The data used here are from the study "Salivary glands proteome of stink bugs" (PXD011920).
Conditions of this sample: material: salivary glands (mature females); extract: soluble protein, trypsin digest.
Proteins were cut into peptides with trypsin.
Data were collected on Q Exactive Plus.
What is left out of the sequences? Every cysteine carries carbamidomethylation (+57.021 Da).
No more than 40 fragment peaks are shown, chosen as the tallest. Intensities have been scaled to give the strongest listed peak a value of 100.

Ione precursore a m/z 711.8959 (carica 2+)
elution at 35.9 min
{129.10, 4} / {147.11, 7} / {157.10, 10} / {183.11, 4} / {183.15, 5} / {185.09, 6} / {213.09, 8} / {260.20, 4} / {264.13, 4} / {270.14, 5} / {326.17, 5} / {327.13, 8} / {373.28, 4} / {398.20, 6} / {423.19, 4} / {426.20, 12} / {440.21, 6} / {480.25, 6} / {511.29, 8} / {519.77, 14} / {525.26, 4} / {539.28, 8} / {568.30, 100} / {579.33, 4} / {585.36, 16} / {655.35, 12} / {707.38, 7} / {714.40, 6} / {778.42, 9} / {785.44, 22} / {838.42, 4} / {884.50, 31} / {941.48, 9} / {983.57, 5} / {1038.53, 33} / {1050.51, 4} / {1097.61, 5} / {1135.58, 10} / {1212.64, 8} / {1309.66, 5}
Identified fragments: 147.11 is y1+, 260.20 is y2+, 373.28 is y3+, 585.36 is y5+, 714.40 is y6+, 785.44 is y7+, 884.50 is y8+, 983.57 is y9+, 1097.61 is y10+, 1212.64 is y11+, 655.35 is y12++, 326.17 is b3+, 440.21 is b4+, 539.28 is b5+, 838.42 is b8+, 1050.51 is b10+, 129.10 is y1-H2O+, 423.19 is b4-NH3+, 183.15 is a2+, 511.29 is a5+, 327.13 is internal-PDN, 426.20 is internal-PDNV, 525.26 is internal-PDNVV
Peptide: LPDNVVAEPDLIK [0.99]
PTMs: none | Chemical formula: C64H107N15O21 | Theoretical neutral mass: 1421.7766 Da | Mass error: +0.5 ppm | Cleavages seen: 11 of 12 | Observed mass: 1421.777 Da | Order not shown by the fragments: P9-D10
Probable second peptide in the scan: ISSPPYAQVFASR (2+), giving 480.25 is y4+, 707.38 is y6+, 778.42 is y7+, 941.48 is y8+, 1038.53 is y9+, 1135.58 is y10+, 1309.66 is y12+